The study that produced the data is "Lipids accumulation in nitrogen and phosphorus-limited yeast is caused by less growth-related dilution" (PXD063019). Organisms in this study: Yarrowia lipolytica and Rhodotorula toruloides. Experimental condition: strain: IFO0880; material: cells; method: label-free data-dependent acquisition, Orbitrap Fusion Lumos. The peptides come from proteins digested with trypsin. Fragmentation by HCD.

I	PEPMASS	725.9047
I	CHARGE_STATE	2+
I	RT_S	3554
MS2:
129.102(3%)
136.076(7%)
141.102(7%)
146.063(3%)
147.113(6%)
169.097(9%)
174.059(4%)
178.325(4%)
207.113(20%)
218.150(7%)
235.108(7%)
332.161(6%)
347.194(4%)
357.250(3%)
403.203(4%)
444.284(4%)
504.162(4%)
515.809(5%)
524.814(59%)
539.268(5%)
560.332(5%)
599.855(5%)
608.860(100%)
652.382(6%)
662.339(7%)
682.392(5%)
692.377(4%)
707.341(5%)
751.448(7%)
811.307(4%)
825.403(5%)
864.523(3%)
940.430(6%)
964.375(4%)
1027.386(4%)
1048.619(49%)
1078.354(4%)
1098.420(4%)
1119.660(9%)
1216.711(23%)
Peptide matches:
* SFPAPSLVAHSPLK: 99%
Mods: none; Calculated monoisotopic mass: 1449.7980 Da; Measured neutral mass: 1449.795 Da; Peptide ends: one end was not made by the enzyme
Annotated peaks:
m/z 608.860: y12^2
m/z 524.814: y10^2
m/z 1048.619: y10
m/z 1216.711: y12
m/z 207.113: a2
m/z 1119.660: y11
m/z 169.097: internal PA
m/z 751.448: y7
m/z 235.108: b2
m/z 141.102: internal PA-28
m/z 147.113: y1
m/z 652.382: y6
m/z 332.161: b3
m/z 682.392: y13^2
m/z 599.855: y12-18^2
m/z 560.332: y11^2
m/z 515.809: y10-18^2
m/z 403.203: b4
m/z 444.284: y4
m/z 129.102: y1-18
m/z 357.250: y3